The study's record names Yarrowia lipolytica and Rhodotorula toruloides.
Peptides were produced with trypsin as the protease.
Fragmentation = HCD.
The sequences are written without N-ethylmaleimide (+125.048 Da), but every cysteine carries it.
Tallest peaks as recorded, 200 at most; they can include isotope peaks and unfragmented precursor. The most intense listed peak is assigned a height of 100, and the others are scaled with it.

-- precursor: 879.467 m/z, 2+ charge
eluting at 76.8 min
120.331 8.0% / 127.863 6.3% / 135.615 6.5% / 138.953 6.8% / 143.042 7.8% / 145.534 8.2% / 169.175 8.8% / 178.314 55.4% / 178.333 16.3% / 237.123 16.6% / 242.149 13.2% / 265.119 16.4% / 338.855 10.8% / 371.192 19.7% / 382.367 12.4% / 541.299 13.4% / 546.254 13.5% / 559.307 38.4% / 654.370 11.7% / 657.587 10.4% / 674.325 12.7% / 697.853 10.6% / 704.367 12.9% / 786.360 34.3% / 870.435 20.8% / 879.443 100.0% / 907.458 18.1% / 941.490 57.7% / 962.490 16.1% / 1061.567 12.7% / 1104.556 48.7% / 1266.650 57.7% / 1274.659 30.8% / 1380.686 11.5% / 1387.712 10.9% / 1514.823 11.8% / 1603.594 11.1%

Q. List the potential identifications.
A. GIAELGIYPAVDPLDSK (almost certain)

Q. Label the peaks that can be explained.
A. 242.149 (b3); 371.192 (b4); 541.299 (b6); 559.307 (y5); 674.325 (y6); 941.490 (y9); 1104.556 (y10); 1274.659 (y12)

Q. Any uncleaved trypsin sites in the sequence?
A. Zero.

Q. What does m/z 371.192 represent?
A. Ion: b4. m/z: 371.192. Corresponds to the first 4 residues (GIAE), charge 1+.

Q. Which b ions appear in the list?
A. b3, b4 and b6.